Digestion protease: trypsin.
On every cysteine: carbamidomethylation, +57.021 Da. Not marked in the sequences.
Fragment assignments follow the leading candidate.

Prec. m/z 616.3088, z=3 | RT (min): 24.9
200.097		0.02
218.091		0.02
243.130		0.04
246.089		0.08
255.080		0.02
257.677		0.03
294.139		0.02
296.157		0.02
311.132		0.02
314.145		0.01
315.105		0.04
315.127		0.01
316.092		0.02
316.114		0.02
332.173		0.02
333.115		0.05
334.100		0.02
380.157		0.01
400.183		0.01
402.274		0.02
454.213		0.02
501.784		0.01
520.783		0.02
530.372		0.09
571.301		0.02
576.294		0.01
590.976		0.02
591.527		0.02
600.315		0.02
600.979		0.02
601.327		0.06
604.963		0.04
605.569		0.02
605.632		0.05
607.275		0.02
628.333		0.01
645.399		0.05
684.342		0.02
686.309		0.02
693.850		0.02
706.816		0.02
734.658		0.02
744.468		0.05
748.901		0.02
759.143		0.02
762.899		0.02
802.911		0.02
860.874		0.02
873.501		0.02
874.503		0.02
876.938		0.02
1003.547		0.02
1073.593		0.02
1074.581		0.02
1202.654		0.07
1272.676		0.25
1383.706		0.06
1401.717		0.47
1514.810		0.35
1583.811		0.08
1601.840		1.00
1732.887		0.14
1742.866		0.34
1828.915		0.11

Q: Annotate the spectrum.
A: y3 +VKR (402.274), y4 +K (530.372), y5 +D (645.399), y6 +V (744.468), y7 +E (873.501), y8^2 +E (501.784), y9 +A (1073.593), y10^2 +Q (601.327), y11 +A (1272.676), y12 +E (1401.717), y13 +I (1514.810), y14 +S (1601.840), y15 +M (1732.887), b2 +NM (246.089), b3 +S (333.115), y11-17^2 (628.333), y12-18 (1383.706), y13-18^2 (748.901), y14-18 (1583.811), b3-18 (315.105), b3-17 (316.092), a2 (218.091), internal IE (243.130), internal EAQA (400.183)

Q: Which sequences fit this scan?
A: NMSIEAQAEEVDKVKR, 0.99

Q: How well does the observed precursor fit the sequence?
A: The calculated m/z equals 616.3158; accordingly, the error equals -11.3 ppm.

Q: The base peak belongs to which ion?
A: At m/z 1601.840: y14, corresponding to the last 14 residues (SIEAQAEEVDKVKR), charge 1+.